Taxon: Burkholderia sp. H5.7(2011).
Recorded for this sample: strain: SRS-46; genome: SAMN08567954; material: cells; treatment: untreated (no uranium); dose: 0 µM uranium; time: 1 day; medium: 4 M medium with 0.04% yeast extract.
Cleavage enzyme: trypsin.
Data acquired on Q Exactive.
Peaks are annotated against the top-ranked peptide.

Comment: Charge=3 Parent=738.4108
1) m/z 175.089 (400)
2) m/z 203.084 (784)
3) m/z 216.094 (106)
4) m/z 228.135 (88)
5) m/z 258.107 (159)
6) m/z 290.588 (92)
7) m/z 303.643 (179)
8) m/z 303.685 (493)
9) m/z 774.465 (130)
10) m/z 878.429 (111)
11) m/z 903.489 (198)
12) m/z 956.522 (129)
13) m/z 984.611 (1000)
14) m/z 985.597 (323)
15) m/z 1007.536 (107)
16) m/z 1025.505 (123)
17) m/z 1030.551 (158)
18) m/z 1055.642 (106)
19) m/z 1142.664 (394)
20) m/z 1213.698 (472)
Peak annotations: 774.465 y7 | 984.611 y9 +PI | 1055.642 y10 +A | 1142.664 y11 +S | 1213.698 y12 +A | 956.522 y19^2 | 203.084 b2 +MA | 175.089 a2 | 216.094 int(TN) | 228.135 int(NI) | 258.107 int(GEA)
Candidate: MAVGEAITNIASAPIASLDKLK, 0.90
Molecular formula: C97H169N25O31S; Bonds covered: 7 of 21; Residues the ladder does not order: M1-A2, G4-I10, P14-I15, A16-K22